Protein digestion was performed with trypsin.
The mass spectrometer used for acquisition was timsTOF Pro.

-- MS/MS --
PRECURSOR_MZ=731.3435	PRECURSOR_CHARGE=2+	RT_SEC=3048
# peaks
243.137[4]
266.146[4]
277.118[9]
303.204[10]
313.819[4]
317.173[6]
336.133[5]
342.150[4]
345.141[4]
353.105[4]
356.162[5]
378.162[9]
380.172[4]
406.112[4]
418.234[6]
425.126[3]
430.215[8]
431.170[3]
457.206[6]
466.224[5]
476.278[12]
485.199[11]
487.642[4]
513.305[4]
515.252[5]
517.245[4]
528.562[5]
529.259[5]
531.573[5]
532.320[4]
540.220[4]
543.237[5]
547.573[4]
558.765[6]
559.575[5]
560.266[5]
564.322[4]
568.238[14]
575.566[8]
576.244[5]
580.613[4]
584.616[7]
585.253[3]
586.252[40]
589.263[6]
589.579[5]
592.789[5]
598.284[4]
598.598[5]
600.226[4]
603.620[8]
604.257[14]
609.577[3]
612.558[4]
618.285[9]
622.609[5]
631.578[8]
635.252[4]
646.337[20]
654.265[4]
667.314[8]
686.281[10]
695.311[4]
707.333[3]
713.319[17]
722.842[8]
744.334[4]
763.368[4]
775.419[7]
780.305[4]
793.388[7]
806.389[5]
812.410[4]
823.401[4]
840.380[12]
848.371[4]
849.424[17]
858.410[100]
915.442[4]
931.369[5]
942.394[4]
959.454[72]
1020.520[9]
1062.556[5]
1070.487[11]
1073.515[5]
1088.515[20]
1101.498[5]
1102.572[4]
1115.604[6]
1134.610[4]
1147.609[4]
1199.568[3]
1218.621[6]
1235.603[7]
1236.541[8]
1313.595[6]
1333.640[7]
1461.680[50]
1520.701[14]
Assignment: EPFETPDDLN[Deamidated]GVK - 98%
Mods: deamidation on N10
Theoretical neutral mass: 1460.6671 Da
Bond coverage: 8 of 12
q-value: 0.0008
Stretches of unproven order: E1-P2, P6-D7, G11-K13
Peak assignments:
  858.410 y8
  959.454 y9
  1461.680 precursor
  586.252 b5-H2O
  1088.515 y10
  646.337 y6
  604.257 b5
  1070.487 y10-H2O
  485.199 b4-H2O
  303.204 y3
  378.162 internal FET
  618.285 y11 2+
  722.842 precursor-NH3 2+
  1235.603 y11
  418.234 y4
  356.162 b3-H2O
  931.369 b8
  744.334 y7-NH3